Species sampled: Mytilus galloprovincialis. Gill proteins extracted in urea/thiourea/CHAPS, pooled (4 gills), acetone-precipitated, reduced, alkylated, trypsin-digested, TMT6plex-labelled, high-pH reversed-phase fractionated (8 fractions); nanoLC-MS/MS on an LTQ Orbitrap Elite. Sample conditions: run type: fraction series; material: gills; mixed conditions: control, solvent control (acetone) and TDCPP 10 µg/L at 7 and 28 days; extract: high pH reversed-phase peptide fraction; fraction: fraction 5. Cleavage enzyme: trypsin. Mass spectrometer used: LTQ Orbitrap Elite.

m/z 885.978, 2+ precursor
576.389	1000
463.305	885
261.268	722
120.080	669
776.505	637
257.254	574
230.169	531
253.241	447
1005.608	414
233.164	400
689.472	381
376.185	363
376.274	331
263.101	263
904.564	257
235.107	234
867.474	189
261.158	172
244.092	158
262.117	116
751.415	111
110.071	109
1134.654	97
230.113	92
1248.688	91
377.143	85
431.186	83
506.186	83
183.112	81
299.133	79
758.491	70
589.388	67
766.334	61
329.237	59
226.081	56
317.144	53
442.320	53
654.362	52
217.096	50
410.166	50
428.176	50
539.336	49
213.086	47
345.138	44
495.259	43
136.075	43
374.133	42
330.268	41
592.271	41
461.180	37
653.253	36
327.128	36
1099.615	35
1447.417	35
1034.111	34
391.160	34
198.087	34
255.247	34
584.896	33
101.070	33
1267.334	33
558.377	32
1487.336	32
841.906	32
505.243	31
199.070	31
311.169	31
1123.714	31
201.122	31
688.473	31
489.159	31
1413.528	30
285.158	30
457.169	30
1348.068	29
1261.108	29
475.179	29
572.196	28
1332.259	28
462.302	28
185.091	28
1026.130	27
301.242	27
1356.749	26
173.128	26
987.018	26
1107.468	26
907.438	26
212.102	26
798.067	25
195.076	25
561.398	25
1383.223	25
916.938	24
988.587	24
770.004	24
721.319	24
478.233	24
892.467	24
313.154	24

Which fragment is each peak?
376.27 = y1 +K[TMT6plex], 463.31 = y2 +S, 576.39 = y3 +I, 689.47 = y4 +I, 776.51 = y5 +S, 904.56 = y6 +Q, 1005.61 = y7 +T, 1134.65 = y8 +E, 1248.69 = y9 +N, 261.16 = b2 +LF, 376.19 = b3 +D, 766.33 = b6 +FNE, 558.38 = y3-H2O, 758.49 = y5-H2O, 988.59 = y7-NH3, 505.24 = b4-H2O, 233.16 = a2, 173.13 = int(SI-CO), 183.11 = int(SI-H2O), 201.12 = int(SI), 212.10 = int(TQ-H2O), 226.08 = int(NE-H2O), 230.11 = int(TQ), 235.11 = int(FD-CO), 244.09 = int(NE), 262.12 = int(FN), 263.10 = int(FD), 299.13 = int(TQS-H2O), 317.14 = int(TQS), 327.13 = int(NET-H2O), 345.14 = int(NET), 377.14 = int(DFN), 391.16 = int(FNE), 410.17 = int(FDF), 506.19 = int(DFNE), 101.07 = imm. Q, 120.08 = imm. F, 230.17 = tag ion

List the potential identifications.
LFDFNETQSIISK[TMT6plex]
Reliability: very strong

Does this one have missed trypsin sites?
It has none.

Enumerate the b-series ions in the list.
b2, b3 and b6.

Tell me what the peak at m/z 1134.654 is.
Ion y8 is the peak at m/z 1134.654: the last 8 residues (ETQSIISK), charge 1+.

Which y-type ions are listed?
y1, y2, y3, y4, y5, y6, y7, y8 and y9.